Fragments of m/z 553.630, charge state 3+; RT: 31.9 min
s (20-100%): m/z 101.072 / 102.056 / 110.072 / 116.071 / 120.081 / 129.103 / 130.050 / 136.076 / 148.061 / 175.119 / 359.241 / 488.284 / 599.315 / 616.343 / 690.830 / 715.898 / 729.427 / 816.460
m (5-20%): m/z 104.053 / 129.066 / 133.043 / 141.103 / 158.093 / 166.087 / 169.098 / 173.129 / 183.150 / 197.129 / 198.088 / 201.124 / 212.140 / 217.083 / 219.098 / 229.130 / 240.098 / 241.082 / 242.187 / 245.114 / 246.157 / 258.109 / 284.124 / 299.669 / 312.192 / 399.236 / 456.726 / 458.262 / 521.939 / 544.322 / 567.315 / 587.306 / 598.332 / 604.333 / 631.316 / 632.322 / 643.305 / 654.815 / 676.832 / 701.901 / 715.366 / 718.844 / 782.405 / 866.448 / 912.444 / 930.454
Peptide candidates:
1) KLSEEQQSLQELAR, very strong, 99%
PTMs: none
Formula: C69H119N21O26
Calculated monoisotopic mass: 1657.8635 Da
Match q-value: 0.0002
Neutral mass: 1657.868 Da
Residues whose order the peaks leave open: K1-L2, S3-E4
Marked peaks: 101.072 -> imm Q, 102.056 -> imm E, 158.093 -> y1-NH3, 175.119 -> y1, 229.130 -> y2-NH3, 242.187 -> b2, 246.157 -> y2, 299.669 -> y5-H2O^2, 312.192 -> b3-NH3, 359.241 -> y3, 456.726 -> b8-H2O^2, 458.262 -> b4, 488.284 -> y4, 587.306 -> b5, 598.332 -> y5-H2O, 599.315 -> y5-NH3, 616.343 -> y5, 715.366 -> b6, 729.427 -> y6, 816.460 -> y7, 912.444 -> b8-H2O, 930.454 -> b8

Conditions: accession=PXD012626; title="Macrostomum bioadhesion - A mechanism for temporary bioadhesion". The sample was obtained from Macrostomum lignano. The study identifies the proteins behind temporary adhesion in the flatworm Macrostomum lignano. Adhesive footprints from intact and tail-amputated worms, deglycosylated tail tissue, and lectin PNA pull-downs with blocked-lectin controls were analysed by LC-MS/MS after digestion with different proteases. The sample: strain: DV1; material: tail tissue; extract: deglycosylated. Digested with Lys-N. These are HCD spectra acquired on Q Exactive.